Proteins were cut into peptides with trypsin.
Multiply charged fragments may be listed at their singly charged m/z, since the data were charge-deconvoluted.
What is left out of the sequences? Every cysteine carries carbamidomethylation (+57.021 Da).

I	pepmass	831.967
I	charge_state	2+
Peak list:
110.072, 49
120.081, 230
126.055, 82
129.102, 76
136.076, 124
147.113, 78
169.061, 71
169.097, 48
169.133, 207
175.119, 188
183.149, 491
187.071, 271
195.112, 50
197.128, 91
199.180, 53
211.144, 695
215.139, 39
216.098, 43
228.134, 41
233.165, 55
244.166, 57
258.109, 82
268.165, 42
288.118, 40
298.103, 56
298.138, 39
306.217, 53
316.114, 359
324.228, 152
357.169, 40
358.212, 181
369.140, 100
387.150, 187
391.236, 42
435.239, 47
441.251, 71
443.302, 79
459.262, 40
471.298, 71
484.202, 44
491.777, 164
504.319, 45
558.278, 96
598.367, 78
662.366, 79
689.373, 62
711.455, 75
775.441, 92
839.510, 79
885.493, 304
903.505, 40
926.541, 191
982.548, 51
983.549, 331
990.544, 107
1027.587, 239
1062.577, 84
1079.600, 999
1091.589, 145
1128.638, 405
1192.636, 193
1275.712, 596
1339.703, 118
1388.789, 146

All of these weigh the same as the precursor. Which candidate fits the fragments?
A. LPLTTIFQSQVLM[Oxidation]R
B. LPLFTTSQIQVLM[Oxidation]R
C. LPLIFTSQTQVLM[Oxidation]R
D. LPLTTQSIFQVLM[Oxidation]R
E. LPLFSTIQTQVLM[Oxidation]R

LPLFTTSQIQVLM[Oxidation]R, candidate B. Per candidate, the matched b and y ions number 6 for A, 11 for B, 6 for C, 6 for D and 8 for E.

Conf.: 99%
Labelled peaks: imm F = 120.081, y1 = 175.119, a2 = 183.149, b2 = 211.144, b3-H2O = 306.217, b3 = 324.228, int. PLF = 358.212, y3 = 435.239, a4 = 443.302, int. PLFT = 459.262, b4 = 471.298, y5-CH4SO = 598.367, y5 = 662.366, y6-CH4SO = 711.455, y7-CH4SO = 839.510, y7 = 903.505, y8-CH4SO = 926.541, b9-H2O = 983.549, y8 = 990.544, y9-CH4SO = 1027.587, y9 = 1091.589, y10-CH4SO = 1128.638, y10 = 1192.636, y11-CH4SO = 1275.712, y11 = 1339.703, y12-CH4SO = 1388.789